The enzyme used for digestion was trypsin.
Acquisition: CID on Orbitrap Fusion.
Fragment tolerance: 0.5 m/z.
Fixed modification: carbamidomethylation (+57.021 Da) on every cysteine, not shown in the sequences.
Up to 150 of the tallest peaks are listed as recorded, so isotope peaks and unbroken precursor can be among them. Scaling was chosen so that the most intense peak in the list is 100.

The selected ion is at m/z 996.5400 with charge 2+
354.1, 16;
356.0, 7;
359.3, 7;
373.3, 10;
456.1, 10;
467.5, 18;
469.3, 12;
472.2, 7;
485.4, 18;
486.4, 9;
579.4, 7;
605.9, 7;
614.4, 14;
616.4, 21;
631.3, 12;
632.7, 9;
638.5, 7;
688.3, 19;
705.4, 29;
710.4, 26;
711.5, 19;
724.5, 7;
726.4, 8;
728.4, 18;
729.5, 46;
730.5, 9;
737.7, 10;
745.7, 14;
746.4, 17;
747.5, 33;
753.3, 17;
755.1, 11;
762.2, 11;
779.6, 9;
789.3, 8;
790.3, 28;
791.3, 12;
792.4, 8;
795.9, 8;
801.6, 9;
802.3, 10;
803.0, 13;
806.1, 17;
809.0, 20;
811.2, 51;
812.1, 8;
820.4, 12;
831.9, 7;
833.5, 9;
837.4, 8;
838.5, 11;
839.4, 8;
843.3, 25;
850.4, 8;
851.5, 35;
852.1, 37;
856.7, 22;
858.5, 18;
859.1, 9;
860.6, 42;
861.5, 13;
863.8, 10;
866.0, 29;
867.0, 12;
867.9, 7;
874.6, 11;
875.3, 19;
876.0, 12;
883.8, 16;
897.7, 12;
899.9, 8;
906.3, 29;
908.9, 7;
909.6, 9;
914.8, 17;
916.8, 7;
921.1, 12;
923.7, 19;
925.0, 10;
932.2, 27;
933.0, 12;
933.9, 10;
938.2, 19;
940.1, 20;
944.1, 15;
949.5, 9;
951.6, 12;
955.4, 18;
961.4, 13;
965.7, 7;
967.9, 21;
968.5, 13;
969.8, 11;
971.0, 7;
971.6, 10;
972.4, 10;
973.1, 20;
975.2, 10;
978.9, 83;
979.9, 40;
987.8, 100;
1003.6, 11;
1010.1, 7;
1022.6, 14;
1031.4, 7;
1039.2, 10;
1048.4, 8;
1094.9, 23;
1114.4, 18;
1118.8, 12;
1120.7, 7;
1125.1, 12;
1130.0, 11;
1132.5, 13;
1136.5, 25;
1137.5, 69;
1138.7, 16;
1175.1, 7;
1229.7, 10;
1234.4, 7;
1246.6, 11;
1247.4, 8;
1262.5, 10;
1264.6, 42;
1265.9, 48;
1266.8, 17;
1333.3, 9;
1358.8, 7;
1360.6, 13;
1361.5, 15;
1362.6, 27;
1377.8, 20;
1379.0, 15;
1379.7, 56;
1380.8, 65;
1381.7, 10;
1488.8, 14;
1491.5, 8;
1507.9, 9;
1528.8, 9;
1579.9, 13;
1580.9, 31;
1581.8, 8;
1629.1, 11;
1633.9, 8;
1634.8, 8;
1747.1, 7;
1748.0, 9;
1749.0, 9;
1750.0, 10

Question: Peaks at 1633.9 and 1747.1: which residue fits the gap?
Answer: For a gap of 113.2, the match is leucine or isoleucine (L/I), with residue mass 113.1.

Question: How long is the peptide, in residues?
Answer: The peptide has 17 residues.

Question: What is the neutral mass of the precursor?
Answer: Applying (m/z − 1.00728) × 2 yields 1991.065 Da.

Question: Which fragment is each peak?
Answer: [(987.8, "prec-H2O²⁺"), (1379.7, "y12"), (811.2, "y14²⁺"), (1264.6, "y11"), (860.6, "y8"), (932.2, "y16²⁺"), (710.4, "b6-H2O"), (1136.5, "y10"), (1377.8, "b11"), (728.4, "b6"), (485.4, "b4"), (746.4, "y7"), (354.1, "b3-H2O"), (1379.0, "b11 isotope"), (1132.5, "b9"), (861.5, "y8 isotope"), (1360.6, "b11-NH3"), (469.3, "y4-H2O"), (1246.6, "b10"), (1003.6, "b8"), (838.5, "b7-H2O"), (1229.7, "b10-NH3"), (1507.9, "y13"), (1748.0, "b15 isotope"), (1247.4, "b10 isotope"), (1633.9, "b14"), (1634.8, "b14 isotope"), (359.3, "y3"), (1747.1, "b15")]

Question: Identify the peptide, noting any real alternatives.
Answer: EIELKDKFENMGAQLVK
How sure: 0.99

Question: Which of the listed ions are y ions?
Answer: y3, y7, y8, y10, y11, y12, y13, y14 and y16.

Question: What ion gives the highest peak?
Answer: Ion: prec-H2O²⁺. m/z: 987.8. Corresponds to the whole peptide after loss of water.

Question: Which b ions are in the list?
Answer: b4, b6, b8, b9, b10, b11, b14 and b15.